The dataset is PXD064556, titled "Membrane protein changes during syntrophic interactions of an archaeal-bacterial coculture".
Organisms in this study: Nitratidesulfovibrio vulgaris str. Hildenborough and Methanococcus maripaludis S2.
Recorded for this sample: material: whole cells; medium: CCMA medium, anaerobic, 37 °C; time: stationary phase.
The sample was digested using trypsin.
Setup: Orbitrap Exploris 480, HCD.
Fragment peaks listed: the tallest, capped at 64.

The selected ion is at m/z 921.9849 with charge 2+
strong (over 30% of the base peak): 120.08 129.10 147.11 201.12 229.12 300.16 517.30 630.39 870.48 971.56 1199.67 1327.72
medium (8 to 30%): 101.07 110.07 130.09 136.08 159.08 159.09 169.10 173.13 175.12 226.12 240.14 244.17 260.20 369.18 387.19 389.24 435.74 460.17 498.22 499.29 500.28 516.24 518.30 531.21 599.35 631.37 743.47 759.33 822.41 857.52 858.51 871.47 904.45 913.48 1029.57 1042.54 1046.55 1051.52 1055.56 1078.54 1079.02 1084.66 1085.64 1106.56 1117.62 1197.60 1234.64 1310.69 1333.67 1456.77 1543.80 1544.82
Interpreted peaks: 147.11 (y1); 260.20 (y2); 389.24 (y3); 517.30 (y4); 630.39 (y5); 743.47 (y6); 857.52 (y7); 971.56 (y8); 1084.66 (y9); 1199.67 (y10); 1327.72 (y11); 1456.77 (y12); 1543.80 (y13); 229.12 (b2); 300.16 (b3); 387.19 (b4); 516.24 (b5); 759.33 (b7); 129.10 (y1-18); 130.09 (y1-17); 499.29 (y4-18); 500.28 (y4-17); 1310.69 (y11-17); 369.18 (b4-18); 498.22 (b5-18); 201.12 (a2); 913.48 (prec-17^2); 159.08 (internal AS); 460.17 (internal SEQD); 101.07 (immonium Q)
Peptide call: DIASEQDINNLIQELK [99%]
Modified residues: none | Molecular formula: C78H131N21O30 | Matched intensity: 63%